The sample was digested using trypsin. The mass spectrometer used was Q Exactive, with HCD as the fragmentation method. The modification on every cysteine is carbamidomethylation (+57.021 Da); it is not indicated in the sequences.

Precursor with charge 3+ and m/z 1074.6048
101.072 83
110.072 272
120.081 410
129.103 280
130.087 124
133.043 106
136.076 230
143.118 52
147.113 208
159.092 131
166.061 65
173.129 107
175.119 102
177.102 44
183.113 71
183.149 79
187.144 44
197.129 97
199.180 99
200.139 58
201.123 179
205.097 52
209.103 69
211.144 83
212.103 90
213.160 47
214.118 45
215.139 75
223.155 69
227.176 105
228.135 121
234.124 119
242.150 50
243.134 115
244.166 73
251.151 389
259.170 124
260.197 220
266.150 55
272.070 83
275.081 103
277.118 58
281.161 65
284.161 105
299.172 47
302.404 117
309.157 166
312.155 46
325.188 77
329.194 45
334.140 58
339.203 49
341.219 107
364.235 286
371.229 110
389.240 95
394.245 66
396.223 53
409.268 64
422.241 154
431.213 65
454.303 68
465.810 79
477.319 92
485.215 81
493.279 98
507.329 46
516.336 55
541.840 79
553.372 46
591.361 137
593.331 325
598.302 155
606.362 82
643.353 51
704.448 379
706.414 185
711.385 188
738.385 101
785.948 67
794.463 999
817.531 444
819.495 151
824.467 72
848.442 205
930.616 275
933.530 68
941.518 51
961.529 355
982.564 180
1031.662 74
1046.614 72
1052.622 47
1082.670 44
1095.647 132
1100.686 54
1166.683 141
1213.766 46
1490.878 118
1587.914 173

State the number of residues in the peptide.
28 amino acid residues.

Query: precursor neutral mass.
The m/z less the proton mass (1.00728), all multiplied by 3, is 3220.793 Da.

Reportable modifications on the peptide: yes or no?
Modifications to report: none.

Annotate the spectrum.
794.46 [y14++], 817.53 [b7], 120.08 [imm(F)], 251.15 [b2], 704.45 [b6], 593.33 [y5], 364.24 [b3], 129.10 [y1-H2O], 930.62 [b8], 110.07 [imm(H)], 136.08 [imm(Y)], 260.20 [y2], 147.11 [y1], 706.41 [y6], 982.56 [y8], 201.12 [internal-SL], 1587.91 [y14], 309.16 [internal-NPP], 422.24 [internal-PPNL], 819.50 [y7], 1166.68 [y10], 591.36 [b5], 1095.65 [y9], 130.09 [y1-NH3], 228.14 [internal-LN], 243.13 [internal-LE], 371.23 [y3-H2O], 341.22 [internal-ILN], 173.13 [internal-SL-CO], 133.04 [imm(C(cam))], 227.18 [internal-IL], 275.08 [internal-CN], 199.18 [internal-IL-CO], 493.28 [internal-PPNLA], 197.13 [internal-IT-H2O], 389.24 [y3], 477.32 [b4], 212.10 [internal-NP], 606.36 [internal-PPNLAL], 465.81 [b8++], 325.19 [internal-PNL], 215.14 [internal-IT], 1031.66 [b9], 183.11 [internal-SL-H2O], 223.16 [a2], 454.30 [internal-ILNL], 785.95 [y14-NH3++], 431.21 [internal-TSLE], 409.27 [b7++], 200.14 [internal-LN-CO], 277.12 [internal-FE], 334.14 [internal-GFE], 516.34 [b9++], 1100.69 [b10-H2O], 396.22 [internal-PNLA], 205.10 [internal-GF], 299.17 [internal-NLA], 507.33 [b9-H2O++], 1213.77 [b11-H2O], 177.10 [internal-GF-CO], 187.14 [internal-IT-CO]

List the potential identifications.
IHILNLLITSLECNPPNLALYLLGFELK
ID confidence: 99%

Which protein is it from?
Nuclear pore complex protein Nup205 (NUP205, Q92621), residues 985 to 1012.

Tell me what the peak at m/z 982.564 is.
m/z 982.564, ion y8, the last 8 residues (YLLGFELK), charge 1+.